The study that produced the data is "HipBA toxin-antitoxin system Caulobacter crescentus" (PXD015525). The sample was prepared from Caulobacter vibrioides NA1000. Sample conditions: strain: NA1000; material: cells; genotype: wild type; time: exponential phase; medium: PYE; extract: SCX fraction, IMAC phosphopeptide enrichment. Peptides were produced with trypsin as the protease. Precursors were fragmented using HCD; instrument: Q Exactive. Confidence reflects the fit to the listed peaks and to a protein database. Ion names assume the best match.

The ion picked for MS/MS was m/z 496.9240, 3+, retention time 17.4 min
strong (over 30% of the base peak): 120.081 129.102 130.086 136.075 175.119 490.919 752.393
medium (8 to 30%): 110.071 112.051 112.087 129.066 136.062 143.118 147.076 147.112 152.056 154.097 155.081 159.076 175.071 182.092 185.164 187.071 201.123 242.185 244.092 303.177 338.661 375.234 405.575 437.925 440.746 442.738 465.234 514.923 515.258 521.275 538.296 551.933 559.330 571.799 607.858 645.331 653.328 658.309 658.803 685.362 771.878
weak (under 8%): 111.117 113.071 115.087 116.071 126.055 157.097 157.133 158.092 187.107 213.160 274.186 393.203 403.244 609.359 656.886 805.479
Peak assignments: 175.12 (y1 +R), 303.18 (y3 +AG), 515.26 (y5 +PD), 521.28 (y9^2), 571.80 (y10^2 +T), 645.33 (y11^2 +F), 158.09 (y1-17), 182.09 (b2-18), 490.92 (precursor-18^3), 244.09 (int. DAG), 112.09 (imm(R-17)), 120.08 (imm(F))
ID: QAFTLREQPDAGR
Probability correct: 0.99
Alternatives: none close
PTMs: none | Chemical formula: C63H101N21O21 | Bond coverage: 6 of 12